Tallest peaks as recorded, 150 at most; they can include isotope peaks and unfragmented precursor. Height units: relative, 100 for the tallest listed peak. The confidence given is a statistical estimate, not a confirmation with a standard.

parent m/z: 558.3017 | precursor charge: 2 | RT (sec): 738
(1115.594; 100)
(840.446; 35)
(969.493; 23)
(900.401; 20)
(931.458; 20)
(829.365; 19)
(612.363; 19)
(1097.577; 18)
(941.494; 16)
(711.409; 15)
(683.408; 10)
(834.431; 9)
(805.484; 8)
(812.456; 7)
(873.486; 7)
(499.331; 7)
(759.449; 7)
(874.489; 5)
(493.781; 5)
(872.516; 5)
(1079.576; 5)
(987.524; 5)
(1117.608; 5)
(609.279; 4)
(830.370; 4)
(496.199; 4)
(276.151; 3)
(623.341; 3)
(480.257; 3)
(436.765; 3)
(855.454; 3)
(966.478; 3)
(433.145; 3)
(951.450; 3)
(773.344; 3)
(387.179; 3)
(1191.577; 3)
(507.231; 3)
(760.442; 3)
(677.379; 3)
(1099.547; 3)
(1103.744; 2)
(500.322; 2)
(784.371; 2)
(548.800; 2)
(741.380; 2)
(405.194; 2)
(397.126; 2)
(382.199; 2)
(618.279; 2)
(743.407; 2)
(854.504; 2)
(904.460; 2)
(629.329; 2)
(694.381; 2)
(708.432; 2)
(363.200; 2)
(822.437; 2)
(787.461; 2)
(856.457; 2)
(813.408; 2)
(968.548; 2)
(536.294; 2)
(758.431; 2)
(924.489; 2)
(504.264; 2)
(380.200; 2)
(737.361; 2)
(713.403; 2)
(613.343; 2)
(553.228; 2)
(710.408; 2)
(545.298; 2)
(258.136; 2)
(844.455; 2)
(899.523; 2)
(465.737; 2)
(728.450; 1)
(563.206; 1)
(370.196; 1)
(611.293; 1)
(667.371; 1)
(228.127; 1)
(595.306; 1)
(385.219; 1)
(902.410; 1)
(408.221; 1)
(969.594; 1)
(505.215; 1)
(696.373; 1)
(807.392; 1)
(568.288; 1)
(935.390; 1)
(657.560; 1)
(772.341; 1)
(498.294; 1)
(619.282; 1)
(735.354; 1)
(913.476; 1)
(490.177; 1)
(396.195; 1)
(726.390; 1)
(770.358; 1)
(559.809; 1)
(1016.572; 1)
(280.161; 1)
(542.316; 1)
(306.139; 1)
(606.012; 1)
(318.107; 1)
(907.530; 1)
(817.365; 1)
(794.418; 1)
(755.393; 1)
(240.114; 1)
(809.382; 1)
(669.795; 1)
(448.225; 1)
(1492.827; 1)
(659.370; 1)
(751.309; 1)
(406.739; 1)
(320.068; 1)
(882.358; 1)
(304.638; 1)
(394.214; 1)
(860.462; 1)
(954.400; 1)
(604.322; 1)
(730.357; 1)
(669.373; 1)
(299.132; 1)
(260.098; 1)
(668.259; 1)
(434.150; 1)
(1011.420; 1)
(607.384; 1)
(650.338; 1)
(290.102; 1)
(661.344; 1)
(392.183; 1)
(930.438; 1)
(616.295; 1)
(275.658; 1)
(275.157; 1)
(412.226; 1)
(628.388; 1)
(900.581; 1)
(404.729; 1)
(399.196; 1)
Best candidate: EVRLNVEEK [confident, 99%]
Mods: none
Molecular formula: C47H82N14O17
Explained intensity: 40%
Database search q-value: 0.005
Peak annotations: y2-H2O (258.136); y2 (276.151); b3 (385.219); y3-H2O (387.179); y3 (405.194); b7-NH3 2+ (412.226); y8 2+ (493.781); b4 (498.294); y4 (504.264); b5-NH3 (595.306); a6 (683.408); b6-NH3 (694.381); b6 (711.409); a7 (812.456); b7-H2O (822.437); b7 (840.446); a8 (941.494); y8-H2O (968.548); b8 (969.493); p (1115.594)

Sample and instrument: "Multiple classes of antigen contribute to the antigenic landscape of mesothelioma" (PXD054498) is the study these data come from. Species of origin: Homo sapiens. Sample conditions: material: pleural effusion cells; clinical group: epithelioid malignant pleural mesothelioma; extract: HLA class I peptides (W6/32 immunoprecipitation). No enzymatic digestion preceded the measurement of these peptides. Data acquired on Bruker Daltonics timsTOF series.